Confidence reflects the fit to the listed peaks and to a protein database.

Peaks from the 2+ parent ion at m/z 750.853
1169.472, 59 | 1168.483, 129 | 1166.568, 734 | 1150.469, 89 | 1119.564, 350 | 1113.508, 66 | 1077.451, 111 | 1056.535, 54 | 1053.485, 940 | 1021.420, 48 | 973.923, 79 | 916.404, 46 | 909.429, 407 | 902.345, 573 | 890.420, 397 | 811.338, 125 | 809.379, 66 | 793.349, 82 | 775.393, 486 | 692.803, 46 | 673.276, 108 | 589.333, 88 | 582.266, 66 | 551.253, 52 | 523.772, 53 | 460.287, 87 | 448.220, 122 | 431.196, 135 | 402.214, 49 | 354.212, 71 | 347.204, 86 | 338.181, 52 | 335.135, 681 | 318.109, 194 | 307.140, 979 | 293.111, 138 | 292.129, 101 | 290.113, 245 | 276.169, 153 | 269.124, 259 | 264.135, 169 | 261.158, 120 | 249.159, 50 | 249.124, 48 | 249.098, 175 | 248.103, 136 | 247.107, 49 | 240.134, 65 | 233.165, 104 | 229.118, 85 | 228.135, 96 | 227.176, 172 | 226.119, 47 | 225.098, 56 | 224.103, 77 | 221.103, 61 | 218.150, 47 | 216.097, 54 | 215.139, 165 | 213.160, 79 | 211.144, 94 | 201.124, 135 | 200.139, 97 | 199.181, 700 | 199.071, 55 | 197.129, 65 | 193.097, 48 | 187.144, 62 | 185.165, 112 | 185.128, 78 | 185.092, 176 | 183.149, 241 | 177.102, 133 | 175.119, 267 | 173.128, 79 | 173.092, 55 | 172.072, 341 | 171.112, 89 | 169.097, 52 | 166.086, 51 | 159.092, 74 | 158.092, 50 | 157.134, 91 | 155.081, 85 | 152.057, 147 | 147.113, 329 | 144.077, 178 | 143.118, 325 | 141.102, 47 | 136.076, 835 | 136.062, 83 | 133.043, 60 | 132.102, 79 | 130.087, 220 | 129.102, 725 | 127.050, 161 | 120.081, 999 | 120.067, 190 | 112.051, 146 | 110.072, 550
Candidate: [Carbamidomethyl]-NYLYDGEEIATR (prob. 80%); else other (prob. 20%)
Observed mass: 1499.691 Da
Identified fragments: immonium Y (136.076); a1 (144.077); y1-NH3 (158.092); b1 (172.072); y1 (175.119); y2 (276.169); a2 (307.140); b2-NH3 (318.109); b2 (335.135); y3 (347.204); b3-NH3 (431.196); b3 (448.220); y4 (460.287); y5 (589.333); y7 (775.393); y8 (890.420); y9 (1053.485); y10 (1166.568)

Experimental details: Organism of origin: Mus musculus. The protease here was trypsin. Analysis was carried out on timsTOF. The peak lists were processed by MaxQuant, which moves fragments of known charge to their 1+ m/z.